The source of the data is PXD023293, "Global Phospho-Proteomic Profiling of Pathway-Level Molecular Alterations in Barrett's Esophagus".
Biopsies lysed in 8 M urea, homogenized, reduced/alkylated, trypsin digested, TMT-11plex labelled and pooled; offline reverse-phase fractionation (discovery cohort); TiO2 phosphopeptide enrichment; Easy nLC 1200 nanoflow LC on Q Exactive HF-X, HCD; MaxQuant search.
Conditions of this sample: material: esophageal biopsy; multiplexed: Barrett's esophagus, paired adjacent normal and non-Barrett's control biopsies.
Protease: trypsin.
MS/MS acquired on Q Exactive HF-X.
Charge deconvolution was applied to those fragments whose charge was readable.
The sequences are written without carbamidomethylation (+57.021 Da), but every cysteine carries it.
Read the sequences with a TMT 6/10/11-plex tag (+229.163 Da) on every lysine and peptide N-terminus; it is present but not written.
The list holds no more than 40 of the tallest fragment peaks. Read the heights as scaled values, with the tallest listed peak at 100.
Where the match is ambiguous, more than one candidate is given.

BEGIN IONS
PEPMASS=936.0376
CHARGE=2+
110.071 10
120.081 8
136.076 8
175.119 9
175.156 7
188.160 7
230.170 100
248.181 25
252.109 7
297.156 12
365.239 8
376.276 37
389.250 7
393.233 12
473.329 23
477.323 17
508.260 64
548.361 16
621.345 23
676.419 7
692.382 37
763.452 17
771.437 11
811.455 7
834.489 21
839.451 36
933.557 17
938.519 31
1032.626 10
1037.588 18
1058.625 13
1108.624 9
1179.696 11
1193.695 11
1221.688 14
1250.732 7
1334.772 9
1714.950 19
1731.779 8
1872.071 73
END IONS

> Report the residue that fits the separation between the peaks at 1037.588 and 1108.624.
The gap equals 71.036 and corresponds to alanine (A), which has a residue mass of 71.037.

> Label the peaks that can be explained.
m/z 376.28: y1 +K
m/z 477.32: y2 +T
m/z 548.36: y3 +A
m/z 676.42: y4 +Q
m/z 763.45: y5 +S
m/z 834.49: y6 +A
m/z 933.56: y7 +V
m/z 1032.63: y8 +V
m/z 1179.70: y9 +F
m/z 1250.73: y10 +A
m/z 393.23: b1 +Y
m/z 508.26: b2 +D
m/z 621.35: b3 +L
m/z 692.38: b4 +A
m/z 839.45: b5 +F
m/z 938.52: b6 +V
m/z 1037.59: b7 +V
m/z 1108.62: b8 +A
m/z 365.24: a1
m/z 811.46: a5
m/z 120.08: F immonium
m/z 136.08: Y immonium
m/z 230.17: tag ion

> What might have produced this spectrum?
1. YDLAFVVASQATK (0.99)